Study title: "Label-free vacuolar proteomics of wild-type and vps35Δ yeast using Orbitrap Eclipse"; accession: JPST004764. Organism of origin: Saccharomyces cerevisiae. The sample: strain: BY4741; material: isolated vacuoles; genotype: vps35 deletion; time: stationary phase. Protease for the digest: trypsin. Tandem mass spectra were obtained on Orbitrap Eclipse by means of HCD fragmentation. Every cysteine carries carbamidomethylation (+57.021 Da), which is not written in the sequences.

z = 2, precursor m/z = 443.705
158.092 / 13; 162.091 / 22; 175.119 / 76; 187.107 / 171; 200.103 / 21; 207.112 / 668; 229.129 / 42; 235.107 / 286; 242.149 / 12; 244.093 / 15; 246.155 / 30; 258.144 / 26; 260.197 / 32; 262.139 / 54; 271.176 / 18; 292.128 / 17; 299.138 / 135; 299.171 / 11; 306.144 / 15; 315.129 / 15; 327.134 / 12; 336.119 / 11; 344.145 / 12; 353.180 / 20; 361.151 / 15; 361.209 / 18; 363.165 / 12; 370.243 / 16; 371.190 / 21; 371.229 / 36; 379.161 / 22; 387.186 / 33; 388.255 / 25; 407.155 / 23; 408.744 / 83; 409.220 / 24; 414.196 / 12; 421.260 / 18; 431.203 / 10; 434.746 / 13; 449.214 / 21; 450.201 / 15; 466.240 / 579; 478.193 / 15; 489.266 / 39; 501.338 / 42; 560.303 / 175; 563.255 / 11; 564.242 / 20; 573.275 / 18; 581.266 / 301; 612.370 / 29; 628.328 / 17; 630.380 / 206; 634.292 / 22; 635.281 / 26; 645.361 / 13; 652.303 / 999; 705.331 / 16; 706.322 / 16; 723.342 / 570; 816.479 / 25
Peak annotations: 175.119 = y1 +R, 246.155 = y2 +A, 409.220 = y3 +Y, 466.240 = y4 +G, 581.266 = y5 +D, 652.303 = y6 +A, 723.342 = y7 +A, 235.107 = b2 +YA, 306.144 = b3 +A, 478.193 = b5 +DG, 158.092 = y1-NH3, 229.129 = y2-NH3, 449.214 = y4-NH3, 563.255 = y5-H2O, 564.242 = y5-NH3, 634.292 = y6-H2O, 635.281 = y6-NH3, 705.331 = y7-H2O, 207.112 = a2, 244.093 = internal-ADG, 292.128 = internal-GYA, 315.129 = internal-AADG, 336.119 = internal-DGY, 407.155 = internal-ADGY
Candidate: YAADGYAR (prob. 0.99)
PTMs: none
Formula: C39H55N11O13
Cleavages seen: 7 of 7
Measured neutral mass: 885.395 Da